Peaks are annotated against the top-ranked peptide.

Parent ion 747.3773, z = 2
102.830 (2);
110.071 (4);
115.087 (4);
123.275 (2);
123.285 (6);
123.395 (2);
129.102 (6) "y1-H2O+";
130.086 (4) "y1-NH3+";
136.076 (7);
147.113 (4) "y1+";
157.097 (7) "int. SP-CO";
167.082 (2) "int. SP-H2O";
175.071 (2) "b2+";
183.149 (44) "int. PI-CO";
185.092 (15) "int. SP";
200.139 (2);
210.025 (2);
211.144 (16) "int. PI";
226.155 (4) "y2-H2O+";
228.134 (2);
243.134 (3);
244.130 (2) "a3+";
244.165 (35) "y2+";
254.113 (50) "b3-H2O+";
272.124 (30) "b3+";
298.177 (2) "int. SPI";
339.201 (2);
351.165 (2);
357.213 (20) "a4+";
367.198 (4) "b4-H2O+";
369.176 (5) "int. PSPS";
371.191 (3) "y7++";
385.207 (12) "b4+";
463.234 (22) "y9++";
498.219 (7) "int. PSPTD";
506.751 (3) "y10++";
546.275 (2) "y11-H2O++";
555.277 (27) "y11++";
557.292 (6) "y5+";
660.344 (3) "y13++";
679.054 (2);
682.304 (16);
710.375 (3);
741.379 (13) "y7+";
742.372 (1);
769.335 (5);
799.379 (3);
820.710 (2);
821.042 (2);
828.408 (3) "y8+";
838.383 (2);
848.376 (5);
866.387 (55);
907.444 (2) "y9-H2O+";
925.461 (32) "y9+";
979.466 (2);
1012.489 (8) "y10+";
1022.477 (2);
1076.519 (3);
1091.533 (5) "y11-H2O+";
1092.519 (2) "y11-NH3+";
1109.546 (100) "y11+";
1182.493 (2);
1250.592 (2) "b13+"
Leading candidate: SSPIPSPSPSPTDPK (0.99)
Modifications: none
Chemical formula: C65H104N16O24
Theoretical neutral mass: 1492.7409 Da
Matched intensity: 78%
Backbone bonds with an ion: 10 of 14
Measured neutral mass: 1492.740 Da
Peptide ends: one end was not made by the enzyme
Residues whose order the peaks leave open: P9-S10, P11-D13

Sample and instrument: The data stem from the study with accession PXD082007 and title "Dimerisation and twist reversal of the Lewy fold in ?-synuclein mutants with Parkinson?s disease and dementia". The sample material stems from Homo sapiens. Experimental condition: material: brain; extract: sarkosyl-insoluble fraction; clinical group: Parkinson's disease; method: label-free LC-MS/MS, Q Exactive Plus. Enzyme: trypsin. Fragmentation by HCD.